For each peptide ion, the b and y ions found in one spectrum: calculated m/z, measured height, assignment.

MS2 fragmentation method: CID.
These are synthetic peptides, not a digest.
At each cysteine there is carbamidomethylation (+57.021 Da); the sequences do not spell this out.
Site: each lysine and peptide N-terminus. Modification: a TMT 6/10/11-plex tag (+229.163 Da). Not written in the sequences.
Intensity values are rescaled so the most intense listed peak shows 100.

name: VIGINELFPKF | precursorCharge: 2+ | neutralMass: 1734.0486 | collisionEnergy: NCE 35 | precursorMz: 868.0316
329.239  21% <b1>
442.323  17% <b2>
499.344  23% <b3>
523.344  4% <y2>
612.428  20% <b4>
620.397  100% <y3>
703.916  1% <y10++>
726.471  12% <b5>
767.465  34% <y4>
785.492  37% <b10++>
855.514  19% <b6>
880.549  11% <y5>
968.598  38% <b7>
1009.592  6% <y6>
1115.666  45% <b8>
1123.635  19% <y7>
1236.719  4% <y8>
1293.740  17% <y9>
1406.824  14% <y10>
//

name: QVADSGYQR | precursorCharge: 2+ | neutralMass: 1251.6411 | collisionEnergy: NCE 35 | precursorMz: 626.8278
303.178  1% <y2>
358.229  18% <b1>
457.297  12% <b2>
466.241  2% <y3>
523.262  2% <y4>
528.334  8% <b3>
610.294  100% <y5>
643.361  91% <b4>
725.321  4% <y6>
730.393  4% <b5>
787.415  12% <b6>
796.358  10% <y7>
895.427  14% <y8>
950.478  10% <b7>
1078.537  8% <b8>
//

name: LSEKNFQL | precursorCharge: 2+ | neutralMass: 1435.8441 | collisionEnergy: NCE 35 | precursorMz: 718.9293
343.254  9% <b1>
430.286  3% <b2>
458.797  4% <b4++>
515.818  14% <b5++>
547.806  2% <y7++>
559.329  9% <b3>
589.353  16% <b6++>
653.382  100% <b7++>
878.530  22% <y5>
916.587  1% <b4>
1007.572  7% <y6>
1030.630  2% <b5>
1094.604  25% <y7>
1177.698  2% <b6>
//

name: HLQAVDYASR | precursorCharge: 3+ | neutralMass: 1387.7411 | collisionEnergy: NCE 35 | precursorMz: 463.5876
175.119  1% <y1>
240.660  2% <b2++>
248.629  1% <y4++>
262.151  3% <y2>
304.690  67% <b3++>
306.143  2% <y5++>
333.188  10% <y3>
340.208  100% <b4++>
355.677  4% <y6++>
367.229  19% <b1>
389.742  19% <b5++>
391.196  2% <y7++>
447.256  46% <b6++>
455.225  7% <y8++>
480.313  15% <b2>
496.251  24% <y4>
511.767  5% <y9++>
528.787  5% <b7++>
564.306  4% <b8++>
608.372  6% <b3>
611.278  65% <y5>
679.409  9% <b4>
710.347  18% <y6>
778.477  1% <b5>
781.384  22% <y7>
893.504  1% <b6>
//

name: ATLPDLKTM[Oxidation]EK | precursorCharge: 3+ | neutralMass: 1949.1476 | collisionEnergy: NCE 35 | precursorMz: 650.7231
515.339  29% <b3>
599.384  29% <b7++>
612.392  71% <b4>
727.419  100% <b5>
//